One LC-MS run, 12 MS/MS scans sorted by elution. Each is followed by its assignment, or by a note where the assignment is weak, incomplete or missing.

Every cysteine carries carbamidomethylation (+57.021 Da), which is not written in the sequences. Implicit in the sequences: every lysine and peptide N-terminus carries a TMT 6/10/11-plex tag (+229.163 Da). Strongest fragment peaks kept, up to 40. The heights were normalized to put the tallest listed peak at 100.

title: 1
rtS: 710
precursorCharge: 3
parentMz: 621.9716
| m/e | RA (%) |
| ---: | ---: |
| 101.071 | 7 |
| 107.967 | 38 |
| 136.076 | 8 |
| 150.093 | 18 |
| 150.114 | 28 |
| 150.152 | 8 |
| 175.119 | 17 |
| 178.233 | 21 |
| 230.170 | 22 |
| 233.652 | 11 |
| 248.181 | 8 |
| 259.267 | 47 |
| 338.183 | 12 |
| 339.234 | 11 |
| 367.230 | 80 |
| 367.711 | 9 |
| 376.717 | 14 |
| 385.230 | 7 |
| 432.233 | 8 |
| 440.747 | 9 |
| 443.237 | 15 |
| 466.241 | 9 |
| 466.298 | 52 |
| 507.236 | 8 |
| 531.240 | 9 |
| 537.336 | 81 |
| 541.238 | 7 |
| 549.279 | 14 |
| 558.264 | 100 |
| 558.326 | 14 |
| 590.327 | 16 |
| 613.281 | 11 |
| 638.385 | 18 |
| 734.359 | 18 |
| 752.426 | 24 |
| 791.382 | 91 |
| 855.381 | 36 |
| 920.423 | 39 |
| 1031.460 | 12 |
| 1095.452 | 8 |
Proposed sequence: HVATNQEGGQM(+15.99)QYR
Chance of being right: 99%
Also possible: nothing close
Elemental formula: C74[13C]4H123N24[15N]O26S; Bond coverage: 11 of 13; Protein: Catalase X (katX, P94377)
Peak annotations: [(175.12, "y1"), (338.18, "y2"), (466.24, "y3"), (613.28, "y4"), (855.38, "y7"), (367.23, "b1"), (466.30, "b2"), (233.65, "b2^2"), (537.34, "b3"), (638.39, "b4"), (752.43, "b5"), (376.72, "b5^2"), (440.75, "b6^2"), (549.28, "y4-CH4SO"), (734.36, "y6-CH4SO"), (791.38, "y7-CH4SO"), (920.42, "y8-CH4SO"), (1095.45, "y9-NH3"), (367.71, "b5-H2O^2"), (432.23, "b6-NH3^2"), (339.23, "a1"), (101.07, "Q immonium"), (136.08, "Y immonium"), (230.17, "intact tag")]

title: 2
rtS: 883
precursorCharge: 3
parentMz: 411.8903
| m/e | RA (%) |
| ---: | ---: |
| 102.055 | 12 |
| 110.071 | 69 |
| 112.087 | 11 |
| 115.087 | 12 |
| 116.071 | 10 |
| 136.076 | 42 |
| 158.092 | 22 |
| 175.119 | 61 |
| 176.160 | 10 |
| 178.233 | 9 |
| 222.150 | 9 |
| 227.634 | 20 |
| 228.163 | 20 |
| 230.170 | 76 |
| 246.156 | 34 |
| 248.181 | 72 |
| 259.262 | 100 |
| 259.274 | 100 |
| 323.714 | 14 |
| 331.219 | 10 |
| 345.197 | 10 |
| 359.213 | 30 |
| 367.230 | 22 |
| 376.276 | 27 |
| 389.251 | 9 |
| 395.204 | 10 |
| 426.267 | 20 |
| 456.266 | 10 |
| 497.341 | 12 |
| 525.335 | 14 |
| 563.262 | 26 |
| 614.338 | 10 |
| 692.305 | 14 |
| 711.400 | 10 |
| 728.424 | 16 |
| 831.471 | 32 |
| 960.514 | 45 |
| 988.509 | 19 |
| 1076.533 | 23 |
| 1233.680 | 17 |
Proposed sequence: GRVEGMEAR
Chance of being right: 99%
Also possible: nothing close
Elemental formula: C47[13C]4H89N16[15N]O16S; Bond coverage: 6 of 8; Protein: Elongation factor G (fusA, P80868)
Peak annotations: [(175.12, "y1"), (246.16, "y2"), (563.26, "y5"), (692.31, "y6"), (222.15, "b2^2"), (728.42, "b5"), (988.51, "b7"), (158.09, "y1-NH3"), (426.27, "b2-NH3"), (525.34, "b3-NH3"), (711.40, "b5-NH3"), (960.51, "a7"), (102.06, "E immonium"), (112.09, "R-NH3 immonium"), (230.17, "intact tag")]

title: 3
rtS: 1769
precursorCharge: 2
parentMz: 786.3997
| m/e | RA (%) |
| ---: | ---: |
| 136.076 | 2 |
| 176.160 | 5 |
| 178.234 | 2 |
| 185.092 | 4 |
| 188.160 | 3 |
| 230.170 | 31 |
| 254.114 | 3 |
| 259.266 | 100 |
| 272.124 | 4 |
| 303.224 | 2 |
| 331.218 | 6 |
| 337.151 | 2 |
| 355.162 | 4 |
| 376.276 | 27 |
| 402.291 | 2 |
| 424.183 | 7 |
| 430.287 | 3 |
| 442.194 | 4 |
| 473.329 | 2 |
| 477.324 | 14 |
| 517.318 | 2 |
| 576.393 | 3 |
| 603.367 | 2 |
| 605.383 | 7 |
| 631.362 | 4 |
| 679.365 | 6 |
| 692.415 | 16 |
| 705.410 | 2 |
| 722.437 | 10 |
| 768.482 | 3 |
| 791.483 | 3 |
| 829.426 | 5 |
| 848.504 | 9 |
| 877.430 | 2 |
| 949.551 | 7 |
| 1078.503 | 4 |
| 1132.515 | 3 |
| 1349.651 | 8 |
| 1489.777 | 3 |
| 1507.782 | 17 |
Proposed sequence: TVSNM(+15.99)DGMDK
Chance of being right: 70%
Also possible: TVSNMDGM(+15.99)DK, 20%
Protein: Phosphopentomutase (drm, P46353)
Peak annotations, taking the likeliest candidate: [(376.28, "y1"), (679.37, "y4"), (331.22, "b1"), (430.29, "b2"), (517.32, "b3"), (631.36, "b4"), (877.43, "y6-CH4SO"), (1078.50, "y8-CH4SO"), (829.43, "b6-CH4SO"), (1132.52, "b9-CH4SO"), (303.22, "a1"), (402.29, "a2"), (603.37, "a4"), (230.17, "intact tag")]

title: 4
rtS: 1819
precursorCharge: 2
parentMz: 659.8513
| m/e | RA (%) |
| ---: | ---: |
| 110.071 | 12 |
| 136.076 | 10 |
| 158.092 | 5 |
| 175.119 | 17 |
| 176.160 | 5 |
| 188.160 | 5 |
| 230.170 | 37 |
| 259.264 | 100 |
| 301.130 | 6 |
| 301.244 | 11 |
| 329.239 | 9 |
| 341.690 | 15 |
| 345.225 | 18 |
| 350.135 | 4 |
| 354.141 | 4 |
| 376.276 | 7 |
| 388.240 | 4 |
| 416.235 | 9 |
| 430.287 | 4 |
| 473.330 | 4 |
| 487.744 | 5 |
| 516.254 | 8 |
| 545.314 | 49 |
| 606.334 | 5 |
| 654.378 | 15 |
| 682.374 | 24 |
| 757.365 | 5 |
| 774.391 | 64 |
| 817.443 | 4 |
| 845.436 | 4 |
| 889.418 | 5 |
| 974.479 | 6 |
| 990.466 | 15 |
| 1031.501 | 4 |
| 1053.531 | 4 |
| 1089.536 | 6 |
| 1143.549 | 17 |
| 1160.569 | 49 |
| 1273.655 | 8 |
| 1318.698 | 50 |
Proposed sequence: VTDHYEGLR
Chance of being right: 99%
Also possible: nothing close
Elemental formula: C55[13C]4H92N15[15N]O18; Bond coverage: 8 of 8; Protein: Leucine--tRNA ligase (leuS, P36430)
Peak annotations: [(175.12, "y1"), (345.23, "y3"), (774.39, "y6"), (889.42, "y7"), (990.47, "y8"), (329.24, "b1"), (430.29, "b2"), (545.31, "b3"), (682.37, "b4"), (341.69, "b4^2"), (845.44, "b5"), (974.48, "b6"), (487.74, "b6^2"), (1031.50, "b7"), (516.25, "b7^2"), (158.09, "y1-NH3"), (757.37, "y6-NH3"), (301.24, "a1"), (654.38, "a4"), (817.44, "a5"), (1318.70, "precursor"), (301.13, "internal HY"), (350.14, "internal YEG"), (354.14, "internal TDH"), (110.07, "H immonium"), (136.08, "Y immonium"), (230.17, "intact tag")]

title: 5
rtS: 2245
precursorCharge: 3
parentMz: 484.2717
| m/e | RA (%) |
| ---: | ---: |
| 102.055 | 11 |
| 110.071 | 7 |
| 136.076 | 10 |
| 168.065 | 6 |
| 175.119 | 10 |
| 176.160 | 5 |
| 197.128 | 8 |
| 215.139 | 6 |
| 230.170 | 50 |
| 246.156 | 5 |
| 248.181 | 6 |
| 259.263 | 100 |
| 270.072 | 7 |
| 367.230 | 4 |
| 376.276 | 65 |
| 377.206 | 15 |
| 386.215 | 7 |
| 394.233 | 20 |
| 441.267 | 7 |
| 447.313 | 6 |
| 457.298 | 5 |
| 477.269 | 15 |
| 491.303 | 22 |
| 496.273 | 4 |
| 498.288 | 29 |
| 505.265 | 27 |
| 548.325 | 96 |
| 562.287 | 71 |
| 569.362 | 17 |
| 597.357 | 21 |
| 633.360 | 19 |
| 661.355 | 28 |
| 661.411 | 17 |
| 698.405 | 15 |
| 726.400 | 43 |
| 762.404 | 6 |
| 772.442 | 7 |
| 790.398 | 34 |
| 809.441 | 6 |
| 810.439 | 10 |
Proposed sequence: M(+15.99)QGVEIGDK
Chance of being right: 99%
Also possible: nothing close
Elemental formula: C56[13C]8H109N13[15N]2O20S; Bond coverage: 8 of 8; Protein: DNA-directed RNA polymerase subunit beta' (rpoC, P37871)
Peak annotations: [(376.28, "y1"), (491.30, "y2"), (246.16, "y2^2"), (548.33, "y3"), (661.41, "y4"), (377.21, "b1"), (505.27, "b2"), (562.29, "b3"), (661.36, "b4"), (790.40, "b5"), (772.44, "y5-H2O"), (441.27, "b2-CH4SO"), (498.29, "b3-CH4SO"), (597.36, "b4-CH4SO"), (726.40, "b5-CH4SO"), (477.27, "a2"), (633.36, "a4"), (762.40, "a5"), (102.06, "E immonium"), (230.17, "intact tag")]

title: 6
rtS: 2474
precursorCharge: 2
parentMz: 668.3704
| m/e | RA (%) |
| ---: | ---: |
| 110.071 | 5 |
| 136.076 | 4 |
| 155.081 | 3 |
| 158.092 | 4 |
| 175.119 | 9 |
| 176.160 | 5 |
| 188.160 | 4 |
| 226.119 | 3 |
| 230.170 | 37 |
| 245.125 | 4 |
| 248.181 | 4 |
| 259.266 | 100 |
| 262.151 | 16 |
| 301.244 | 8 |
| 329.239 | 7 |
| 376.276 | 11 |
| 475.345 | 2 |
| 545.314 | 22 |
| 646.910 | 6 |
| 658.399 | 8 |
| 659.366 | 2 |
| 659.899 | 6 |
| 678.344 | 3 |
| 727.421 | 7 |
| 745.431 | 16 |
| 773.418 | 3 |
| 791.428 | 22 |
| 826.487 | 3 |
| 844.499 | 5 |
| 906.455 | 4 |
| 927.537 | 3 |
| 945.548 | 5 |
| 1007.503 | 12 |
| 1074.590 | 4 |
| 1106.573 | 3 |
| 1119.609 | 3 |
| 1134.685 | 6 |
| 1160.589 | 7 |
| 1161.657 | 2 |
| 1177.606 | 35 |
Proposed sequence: VTDISVTESR
Chance of being right: 99%
Also possible: nothing close
Elemental formula: C53[13C]4H99N14[15N]O21; Bond coverage: 9 of 9; Protein: Acylphosphatase (acyP, O35031)
Peak annotations: [(175.12, "y1"), (262.15, "y2"), (678.34, "y6"), (791.43, "y7"), (906.46, "y8"), (1007.50, "y9"), (329.24, "b1"), (545.31, "b3"), (658.40, "b4"), (745.43, "b5"), (844.50, "b6"), (945.55, "b7"), (1074.59, "b8"), (158.09, "y1-NH3"), (245.13, "y2-NH3"), (773.42, "y7-H2O"), (727.42, "b5-H2O"), (826.49, "b6-H2O"), (927.54, "b7-H2O"), (301.24, "a1"), (659.37, "precursor-H2O^2"), (230.17, "intact tag")]

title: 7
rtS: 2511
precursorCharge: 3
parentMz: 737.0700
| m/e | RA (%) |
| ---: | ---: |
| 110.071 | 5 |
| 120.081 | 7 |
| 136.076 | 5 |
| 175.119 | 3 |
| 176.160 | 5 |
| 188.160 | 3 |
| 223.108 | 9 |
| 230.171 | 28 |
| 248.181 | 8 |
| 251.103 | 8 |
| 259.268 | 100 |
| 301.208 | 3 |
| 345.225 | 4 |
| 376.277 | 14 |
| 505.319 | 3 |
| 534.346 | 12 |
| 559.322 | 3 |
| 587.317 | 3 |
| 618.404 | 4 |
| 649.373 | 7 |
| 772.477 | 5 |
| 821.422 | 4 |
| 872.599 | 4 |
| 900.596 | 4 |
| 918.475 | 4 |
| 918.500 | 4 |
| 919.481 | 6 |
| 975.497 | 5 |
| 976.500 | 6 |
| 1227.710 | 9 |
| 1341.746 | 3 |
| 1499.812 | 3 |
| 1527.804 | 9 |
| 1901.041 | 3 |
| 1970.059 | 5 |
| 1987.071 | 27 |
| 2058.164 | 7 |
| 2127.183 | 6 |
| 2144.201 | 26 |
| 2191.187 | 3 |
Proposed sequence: ALKEM(+15.99)EDNGELEK
Chance of being right: 90%
Also possible: nothing close
Elemental formula: C86[13C]12H164N19[15N]3O32S; Bond coverage: 5 of 12; Protein: Arginine-binding extracellular protein ArtP (artP, P54535)
Peak annotations: [(376.28, "y1"), (505.32, "y2"), (618.40, "y3"), (301.21, "b1"), (900.60, "b4"), (1341.75, "b8-CH4SO"), (1527.80, "b10-CH4SO"), (872.60, "a4"), (230.17, "intact tag")]

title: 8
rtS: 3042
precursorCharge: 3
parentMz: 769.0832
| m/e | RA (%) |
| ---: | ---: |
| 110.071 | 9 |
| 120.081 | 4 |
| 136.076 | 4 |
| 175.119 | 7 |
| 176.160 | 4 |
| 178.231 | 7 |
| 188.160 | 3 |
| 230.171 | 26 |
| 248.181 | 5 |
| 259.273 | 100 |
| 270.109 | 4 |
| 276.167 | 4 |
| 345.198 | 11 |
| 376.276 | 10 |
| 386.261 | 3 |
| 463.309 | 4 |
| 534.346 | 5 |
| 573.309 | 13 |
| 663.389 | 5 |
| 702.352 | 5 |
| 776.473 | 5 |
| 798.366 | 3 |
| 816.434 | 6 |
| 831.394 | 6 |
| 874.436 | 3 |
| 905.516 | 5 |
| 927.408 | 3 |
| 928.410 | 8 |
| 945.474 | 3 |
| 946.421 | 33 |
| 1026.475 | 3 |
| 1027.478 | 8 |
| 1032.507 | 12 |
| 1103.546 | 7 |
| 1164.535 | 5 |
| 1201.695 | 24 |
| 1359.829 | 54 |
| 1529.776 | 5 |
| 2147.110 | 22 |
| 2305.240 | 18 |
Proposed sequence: DLDEEDPKEIEASK
Chance of being right: 99%
Also possible: nothing close
Elemental formula: C91[13C]12H168N19[15N]3O36; Bond coverage: 11 of 13; Protein: Succinate--CoA ligase [ADP-forming] subunit beta (sucC, P80886)
Peak annotations: [(376.28, "y1"), (463.31, "y2"), (534.35, "y3"), (663.39, "y4"), (776.47, "y5"), (905.52, "y6"), (1359.83, "y8"), (345.20, "b1"), (573.31, "b3"), (702.35, "b4"), (831.39, "b5"), (946.42, "b6"), (1529.78, "b9"), (928.41, "b6-H2O"), (2305.24, "precursor"), (230.17, "intact tag")]

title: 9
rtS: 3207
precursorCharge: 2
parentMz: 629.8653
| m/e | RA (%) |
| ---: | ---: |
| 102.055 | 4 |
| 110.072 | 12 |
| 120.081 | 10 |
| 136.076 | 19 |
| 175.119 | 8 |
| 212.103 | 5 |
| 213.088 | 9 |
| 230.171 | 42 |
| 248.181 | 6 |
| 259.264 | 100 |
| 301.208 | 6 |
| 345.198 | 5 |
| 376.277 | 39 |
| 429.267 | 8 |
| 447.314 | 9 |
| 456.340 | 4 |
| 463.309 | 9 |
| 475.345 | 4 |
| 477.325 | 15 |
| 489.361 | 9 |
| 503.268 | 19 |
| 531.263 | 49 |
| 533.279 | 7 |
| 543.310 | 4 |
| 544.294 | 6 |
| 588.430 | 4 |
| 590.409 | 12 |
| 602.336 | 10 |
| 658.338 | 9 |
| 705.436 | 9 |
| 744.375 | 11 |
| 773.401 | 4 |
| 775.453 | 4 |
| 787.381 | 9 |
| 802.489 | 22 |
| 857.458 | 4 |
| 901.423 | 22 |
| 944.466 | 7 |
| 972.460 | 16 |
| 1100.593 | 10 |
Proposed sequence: ILVVDDEAR
Chance of being right: 90%
Also possible: nothing close
Elemental formula: C52[13C]4H96N13[15N]O18; Bond coverage: 2 of 8; Protein: Transcriptional regulatory protein ResD (resD, P35163)
Peak annotations: [(175.12, "y1"), (456.34, "b2"), (102.06, "E immonium"), (230.17, "intact tag")]

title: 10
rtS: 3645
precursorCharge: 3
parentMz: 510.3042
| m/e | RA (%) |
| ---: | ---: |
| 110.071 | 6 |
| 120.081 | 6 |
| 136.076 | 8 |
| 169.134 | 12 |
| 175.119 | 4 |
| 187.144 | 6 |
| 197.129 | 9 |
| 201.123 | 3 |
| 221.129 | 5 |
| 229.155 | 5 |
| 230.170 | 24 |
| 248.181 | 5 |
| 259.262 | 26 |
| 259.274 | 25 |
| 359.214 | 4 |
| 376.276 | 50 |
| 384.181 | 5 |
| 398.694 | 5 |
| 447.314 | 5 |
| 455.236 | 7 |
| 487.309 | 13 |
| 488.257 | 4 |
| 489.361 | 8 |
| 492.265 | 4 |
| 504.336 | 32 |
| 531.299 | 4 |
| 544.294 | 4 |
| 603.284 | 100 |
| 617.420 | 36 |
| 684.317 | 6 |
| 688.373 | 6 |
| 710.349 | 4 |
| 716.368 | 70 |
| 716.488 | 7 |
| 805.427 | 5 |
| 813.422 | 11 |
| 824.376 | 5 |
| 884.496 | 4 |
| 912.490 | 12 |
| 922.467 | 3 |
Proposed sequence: EEDIPVLQK
Chance of being right: 99%
Also possible: nothing close
Elemental formula: C63[13C]8H119N13[15N]2O21; Bond coverage: 8 of 8; Protein: Uncharacterized protein YpgR (ypgR, P54169)
Peak annotations: [(376.28, "y1"), (504.34, "y2"), (617.42, "y3"), (716.49, "y4"), (359.21, "b1"), (488.26, "b2"), (603.28, "b3"), (716.37, "b4"), (813.42, "b5"), (912.49, "b6"), (487.31, "y2-NH3"), (688.37, "a4"), (884.50, "a6"), (169.13, "internal PV-CO"), (197.13, "internal PV"), (230.17, "intact tag")]

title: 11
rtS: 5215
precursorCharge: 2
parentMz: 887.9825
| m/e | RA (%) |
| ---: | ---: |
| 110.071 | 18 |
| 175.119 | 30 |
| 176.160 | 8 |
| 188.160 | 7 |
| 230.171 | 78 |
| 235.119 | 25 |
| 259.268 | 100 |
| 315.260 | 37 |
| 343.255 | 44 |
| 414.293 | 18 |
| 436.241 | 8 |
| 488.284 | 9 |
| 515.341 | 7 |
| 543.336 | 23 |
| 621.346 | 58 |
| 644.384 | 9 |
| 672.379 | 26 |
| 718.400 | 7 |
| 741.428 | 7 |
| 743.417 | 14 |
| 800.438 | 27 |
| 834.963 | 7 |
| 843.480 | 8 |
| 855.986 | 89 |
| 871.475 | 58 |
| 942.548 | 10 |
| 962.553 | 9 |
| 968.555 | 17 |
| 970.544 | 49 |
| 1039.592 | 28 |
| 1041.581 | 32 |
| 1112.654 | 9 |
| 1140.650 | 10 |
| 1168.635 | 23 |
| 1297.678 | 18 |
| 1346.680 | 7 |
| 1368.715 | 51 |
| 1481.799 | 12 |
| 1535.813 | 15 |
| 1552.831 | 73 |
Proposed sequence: IAEEAGAVAVM(+15.99)ALER
Chance of being right: 99%
Also possible: nothing close
Elemental formula: C73[13C]4H132N19[15N]O25S; Bond coverage: 12 of 14; Protein: Pyridoxal 5'-phosphate synthase subunit PdxS (pdxS, P37527)
Peak annotations: [(175.12, "y1"), (488.28, "y4"), (343.26, "b1"), (414.29, "b2"), (543.34, "b3"), (672.38, "b4"), (743.42, "b5"), (800.44, "b6"), (871.48, "b7"), (970.54, "b8"), (1041.58, "b9"), (1140.65, "b10"), (741.43, "y7-CH4SO"), (968.56, "y10-CH4SO"), (1039.59, "y11-CH4SO"), (1168.64, "y12-CH4SO"), (1297.68, "y13-CH4SO"), (1368.72, "y14-CH4SO"), (315.26, "a1"), (515.34, "a3"), (644.38, "a4"), (843.48, "a7"), (942.55, "a8"), (1112.65, "a10"), (855.99, "precursor-CH4SO^2"), (230.17, "intact tag")]

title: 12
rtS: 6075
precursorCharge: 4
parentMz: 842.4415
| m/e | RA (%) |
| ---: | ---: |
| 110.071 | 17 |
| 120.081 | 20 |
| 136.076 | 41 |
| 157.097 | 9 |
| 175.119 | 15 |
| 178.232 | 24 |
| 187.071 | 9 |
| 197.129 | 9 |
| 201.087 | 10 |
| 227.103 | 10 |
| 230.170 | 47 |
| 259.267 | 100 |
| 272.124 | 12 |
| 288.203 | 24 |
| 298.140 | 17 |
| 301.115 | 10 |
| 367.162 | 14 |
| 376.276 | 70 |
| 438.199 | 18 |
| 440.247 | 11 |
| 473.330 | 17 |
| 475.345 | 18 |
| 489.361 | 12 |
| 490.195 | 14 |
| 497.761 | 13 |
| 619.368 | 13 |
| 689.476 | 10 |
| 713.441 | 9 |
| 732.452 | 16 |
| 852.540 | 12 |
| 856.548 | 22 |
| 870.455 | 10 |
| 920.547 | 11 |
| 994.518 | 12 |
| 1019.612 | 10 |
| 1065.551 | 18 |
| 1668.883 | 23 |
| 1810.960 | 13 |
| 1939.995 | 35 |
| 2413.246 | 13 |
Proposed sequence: VLAEAIAEGARENDAAEVFIDHVDQADIR
Chance of being right: 90%
Also possible: nothing close
Elemental formula: C142[13C]4H233N40[15N]O50; Bond coverage: 7 of 28; Protein: Uncharacterized protein YhcB (yhcB, P54586)
Peak annotations: [(175.12, "y1"), (288.20, "y2"), (713.44, "b5"), (1668.88, "b14"), (870.46, "b15^2"), (1810.96, "b16"), (1940.00, "b17"), (272.12, "internal AEA"), (301.12, "internal NDA"), (110.07, "H immonium"), (120.08, "F immonium"), (230.17, "intact tag")]

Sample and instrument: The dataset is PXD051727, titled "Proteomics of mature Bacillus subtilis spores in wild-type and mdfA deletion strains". The sample derives from Bacillus subtilis PY79. Spores lysed in 8 M urea, reduced with TCEP, alkylated with chloroacetamide, digested with LysC and trypsin, C18 desalted, TMT10plex labelled, high-pH reversed-phase fractionated into 8 fractions; nano-UPLC C18 with Orbitrap Fusion Lumos HCD data-dependent acquisition. Conditions of this sample: strain: PY79; material: mature spores; extract: high pH reversed-phase peptide fraction; fraction: 2. The sample was digested using trypsin.